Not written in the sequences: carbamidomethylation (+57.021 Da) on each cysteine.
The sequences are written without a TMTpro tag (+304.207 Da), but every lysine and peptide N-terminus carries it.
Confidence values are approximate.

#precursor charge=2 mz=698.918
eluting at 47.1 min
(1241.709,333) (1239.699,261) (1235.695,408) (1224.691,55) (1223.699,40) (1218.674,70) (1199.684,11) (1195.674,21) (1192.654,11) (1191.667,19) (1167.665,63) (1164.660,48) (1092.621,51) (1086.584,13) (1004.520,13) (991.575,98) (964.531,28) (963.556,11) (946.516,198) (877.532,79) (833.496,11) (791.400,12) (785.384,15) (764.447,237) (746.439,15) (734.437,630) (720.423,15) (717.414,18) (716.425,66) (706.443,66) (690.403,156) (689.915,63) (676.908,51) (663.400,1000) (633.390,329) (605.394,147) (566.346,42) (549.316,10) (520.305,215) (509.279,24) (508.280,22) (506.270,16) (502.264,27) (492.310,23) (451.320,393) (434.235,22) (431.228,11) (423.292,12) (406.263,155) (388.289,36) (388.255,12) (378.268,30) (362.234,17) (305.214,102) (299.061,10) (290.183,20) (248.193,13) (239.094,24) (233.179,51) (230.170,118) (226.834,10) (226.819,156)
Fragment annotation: [(451.320, "y1 +K"), (566.346, "y2 +D"), (663.400, "y3 +P"), (764.447, "y4 +T"), (877.532, "y5 +L"), (991.575, "y6 +N"), (406.263, "b1 +T"), (520.305, "b2 +N"), (633.390, "b3 +L"), (734.437, "b4 +T"), (946.516, "b6 +PD"), (549.316, "y2-17"), (746.439, "y4-18"), (716.425, "b4-18"), (717.414, "b4-17"), (378.268, "a1"), (492.310, "a2"), (605.394, "a3"), (706.443, "a4"), (689.915, "prec-18^2+"), (690.403, "prec-17^2+"), (305.214, "tag ion")]
Proposed peptide: TNLTPDK [secure, 99%]
Modifications: only the fixed ones
Chemical formula: C49[13C]14H107N11[15N]4O19
Precursor neutral mass: 1395.821 Da

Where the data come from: Peptides were produced with trypsin as the protease. Tandem mass spectra were obtained on Orbitrap Fusion Lumos.